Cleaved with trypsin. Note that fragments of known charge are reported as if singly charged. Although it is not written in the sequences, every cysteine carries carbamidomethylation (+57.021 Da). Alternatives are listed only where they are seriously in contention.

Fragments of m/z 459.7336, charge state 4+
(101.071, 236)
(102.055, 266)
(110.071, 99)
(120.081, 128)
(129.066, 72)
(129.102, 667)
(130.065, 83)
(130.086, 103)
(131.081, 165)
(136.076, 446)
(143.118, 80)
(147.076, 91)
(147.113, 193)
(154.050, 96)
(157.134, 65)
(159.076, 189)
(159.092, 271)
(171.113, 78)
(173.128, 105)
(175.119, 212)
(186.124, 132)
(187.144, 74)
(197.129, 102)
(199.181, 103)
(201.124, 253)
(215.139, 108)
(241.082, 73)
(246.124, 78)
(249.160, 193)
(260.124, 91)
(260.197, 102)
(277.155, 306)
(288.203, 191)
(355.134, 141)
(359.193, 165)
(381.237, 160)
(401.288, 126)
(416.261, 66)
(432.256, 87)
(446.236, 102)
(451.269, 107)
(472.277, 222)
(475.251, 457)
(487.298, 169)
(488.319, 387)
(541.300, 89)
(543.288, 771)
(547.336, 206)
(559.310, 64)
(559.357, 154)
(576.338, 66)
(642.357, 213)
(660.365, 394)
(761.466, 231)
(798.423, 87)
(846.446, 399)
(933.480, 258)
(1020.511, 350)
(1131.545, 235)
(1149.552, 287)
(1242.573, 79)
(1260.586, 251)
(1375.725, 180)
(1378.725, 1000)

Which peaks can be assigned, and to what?
Q immonium 101.071 | E immonium 102.055 | y1-H2O 129.102 | y1-NH3 130.086 | y1 147.113 | W immonium 159.092 | y2-H2O 186.124 | b3 359.193 | b4 472.277 | y5 475.251 | b5-H2O 541.300 | b5 559.310 | y7-H2O 642.357 | y7 660.365 | y8 846.446 | y9 933.480 | y10 1020.511 | y11-H2O 1131.545 | y11 1149.552 | y12-NH3 1260.586

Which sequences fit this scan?
KTELSQESSWGKPSSGK (prob. 99%)

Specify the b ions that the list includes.
b3, b4 and b5.

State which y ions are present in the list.
y1, y5, y7, y8, y9, y10 and y11.